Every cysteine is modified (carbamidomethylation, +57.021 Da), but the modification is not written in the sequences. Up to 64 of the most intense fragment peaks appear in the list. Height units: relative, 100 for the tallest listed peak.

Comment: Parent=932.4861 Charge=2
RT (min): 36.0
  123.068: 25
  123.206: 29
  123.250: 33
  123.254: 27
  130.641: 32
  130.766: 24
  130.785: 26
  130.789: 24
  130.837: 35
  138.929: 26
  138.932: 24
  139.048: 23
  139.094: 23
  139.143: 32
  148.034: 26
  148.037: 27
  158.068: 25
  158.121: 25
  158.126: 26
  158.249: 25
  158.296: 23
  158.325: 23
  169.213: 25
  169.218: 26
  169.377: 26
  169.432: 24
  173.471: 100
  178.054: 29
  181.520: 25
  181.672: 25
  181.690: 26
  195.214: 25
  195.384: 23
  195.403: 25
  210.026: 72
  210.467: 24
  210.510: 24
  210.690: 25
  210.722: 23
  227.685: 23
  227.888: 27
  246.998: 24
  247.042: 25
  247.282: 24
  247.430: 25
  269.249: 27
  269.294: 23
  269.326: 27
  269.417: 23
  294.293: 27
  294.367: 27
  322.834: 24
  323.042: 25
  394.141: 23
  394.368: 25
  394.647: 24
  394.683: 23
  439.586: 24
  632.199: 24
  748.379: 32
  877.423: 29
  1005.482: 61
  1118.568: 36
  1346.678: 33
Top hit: GLSFLDLIQEGNTGLMR - 0.90
Formula: C81H134N22O26S
Precursor error: +0.9 ppm
Explained intensity: 11%
Backbone bonds with an ion: 5 of 16
Protein: RNA polymerase sigma factor SigA (rpoD, Q1PW65)
Residues: 331-347
Precursor neutral mass: 1862.958 Da
Fragment matches: y7 at 748.379, y8 at 877.423, y9 at 1005.482, y10 at 1118.568, y12 at 1346.678

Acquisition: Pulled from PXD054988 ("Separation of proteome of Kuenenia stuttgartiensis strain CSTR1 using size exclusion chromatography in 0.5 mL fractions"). The biological material was derived from Candidatus Kuenenia stuttgartensis. Sample conditions: run type: fraction series; strain: CSTR1; material: cell extract; extract: size exclusion fraction F4 (0.5 mL); fraction: F4. Digestion of the proteins employed trypsin. Peptides were fragmented with HCD and the spectra were recorded on Orbitrap Fusion.